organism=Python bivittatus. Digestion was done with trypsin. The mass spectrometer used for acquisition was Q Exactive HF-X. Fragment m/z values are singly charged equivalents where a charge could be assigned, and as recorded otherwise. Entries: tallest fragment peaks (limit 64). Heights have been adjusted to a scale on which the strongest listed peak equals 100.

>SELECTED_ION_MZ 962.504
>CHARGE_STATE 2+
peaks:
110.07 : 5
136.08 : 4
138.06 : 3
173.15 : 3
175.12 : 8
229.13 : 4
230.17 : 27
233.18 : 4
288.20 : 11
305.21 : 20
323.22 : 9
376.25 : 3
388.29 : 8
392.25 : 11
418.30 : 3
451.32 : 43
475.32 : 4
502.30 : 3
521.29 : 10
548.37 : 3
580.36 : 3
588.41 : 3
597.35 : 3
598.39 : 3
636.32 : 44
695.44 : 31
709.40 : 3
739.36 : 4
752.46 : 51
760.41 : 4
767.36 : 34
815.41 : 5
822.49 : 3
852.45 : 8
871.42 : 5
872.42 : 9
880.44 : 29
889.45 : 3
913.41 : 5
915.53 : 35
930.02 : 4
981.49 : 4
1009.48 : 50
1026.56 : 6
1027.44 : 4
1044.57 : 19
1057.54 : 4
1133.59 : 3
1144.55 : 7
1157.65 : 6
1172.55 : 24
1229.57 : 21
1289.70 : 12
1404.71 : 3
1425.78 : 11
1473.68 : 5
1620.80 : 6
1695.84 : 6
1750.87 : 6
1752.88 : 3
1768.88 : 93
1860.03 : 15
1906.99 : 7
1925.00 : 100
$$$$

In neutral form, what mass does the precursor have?
1922.993 Da, calculated as (m/z − 1.00728) × 2.

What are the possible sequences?
- (tmtpro)-SEDMIEYGPFK(tmtpro) (confidence 99%)

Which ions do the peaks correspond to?
- 752.46: y4
- 1009.48: b6
- 636.32: b3
- 451.32: y1
- 915.53: y5
- 767.36: b4
- 695.44: y3
- 880.44: b5
- 1172.55: b7
- 1229.57: b8
- 305.21: intact tag
- 1044.57: y6
- 392.25: b1
- 521.29: b2
- 852.45: a5
- 1144.55: a7
- 1157.65: y7
- 1026.56: y6-H2O
- 1473.68: b10
- 981.49: a6
- 739.36: a4
- 136.08: Imm-Y
- 598.39: y2

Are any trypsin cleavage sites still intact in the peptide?
Count: 0.

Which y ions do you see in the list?
y1, y2, y3, y4, y5, y6 and y7.

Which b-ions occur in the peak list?
b1, b2, b3, b4, b5, b6, b7, b8 and b10.

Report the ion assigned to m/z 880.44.
The peak at m/z 880.44 belongs to b5, i.e. the first 5 residues (SEDMI), charge 1+.